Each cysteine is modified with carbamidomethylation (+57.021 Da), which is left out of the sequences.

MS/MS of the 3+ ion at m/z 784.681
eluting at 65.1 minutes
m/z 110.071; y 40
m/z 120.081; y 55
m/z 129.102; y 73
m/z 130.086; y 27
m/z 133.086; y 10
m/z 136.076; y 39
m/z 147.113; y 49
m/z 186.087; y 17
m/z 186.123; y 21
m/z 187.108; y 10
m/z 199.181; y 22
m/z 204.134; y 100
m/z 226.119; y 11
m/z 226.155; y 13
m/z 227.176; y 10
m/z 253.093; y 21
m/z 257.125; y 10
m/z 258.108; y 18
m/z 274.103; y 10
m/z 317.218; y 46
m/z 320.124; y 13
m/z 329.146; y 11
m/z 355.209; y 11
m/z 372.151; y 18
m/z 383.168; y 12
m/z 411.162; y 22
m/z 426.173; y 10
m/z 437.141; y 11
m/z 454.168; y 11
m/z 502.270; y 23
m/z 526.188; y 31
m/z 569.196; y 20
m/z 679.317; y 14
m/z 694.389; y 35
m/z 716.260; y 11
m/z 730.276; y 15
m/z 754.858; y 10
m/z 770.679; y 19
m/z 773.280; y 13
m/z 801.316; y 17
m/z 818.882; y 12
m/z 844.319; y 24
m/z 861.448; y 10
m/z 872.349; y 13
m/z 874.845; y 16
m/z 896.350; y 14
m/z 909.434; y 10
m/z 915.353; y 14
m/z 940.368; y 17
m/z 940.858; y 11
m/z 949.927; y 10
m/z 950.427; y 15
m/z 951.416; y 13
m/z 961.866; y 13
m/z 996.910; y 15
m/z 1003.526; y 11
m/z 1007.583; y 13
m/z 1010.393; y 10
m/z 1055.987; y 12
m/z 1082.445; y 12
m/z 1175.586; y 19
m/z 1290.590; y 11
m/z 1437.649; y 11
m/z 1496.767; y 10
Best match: [Carbamyl]-SGEHDFGAAFDGDGDRNMILGK
How sure: confident
PTMs: carbamylation on the N-terminus
Molecular formula: C98H146N30O36S
Intensity explained: 60%
From protein: Phosphoglucomutase-1 (PGM1, P36871)
Location: 278-299
Species: Homo sapiens
Observed mass: 2351.021 Da
Annotation:
- 110.071: H immonium
- 120.081: F immonium
- 129.102: y1-18
- 130.086: y1-17
- 147.113: y1
- 186.123: y2-18
- 187.108: y2-17
- 199.181: IL-28 internal
- 204.134: y2
- 227.176: IL internal
- 253.093: HD internal
- 317.218: y3
- 320.124: DFG internal
- 426.173: a4
- 454.168: b4
- 502.270: y9^2+
- 569.196: b5
- 679.317: y19^3+
- 716.260: b6
- 754.858: y14^2+
- 773.280: b7
- 818.882: y16^2+
- 844.319: b8
- 896.350: b17^2+
- 915.353: b9
- 949.927: y18^2+
- 950.427: y18^2+ 13C
- 961.866: b18^2+
- 1003.526: y9
- 1175.586: y11
- 1290.590: y12

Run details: The biological source of the sample is Homo sapiens. Sample details: clinical group: histologically normal; time: adult; material: spinal cord; extract: basic reversed-phase peptide fractionation; method: basic reversed-phase fractionation, LTQ Orbitrap Elite; fraction: 06. Proteolysis was carried out with trypsin. Fragmentation = HCD.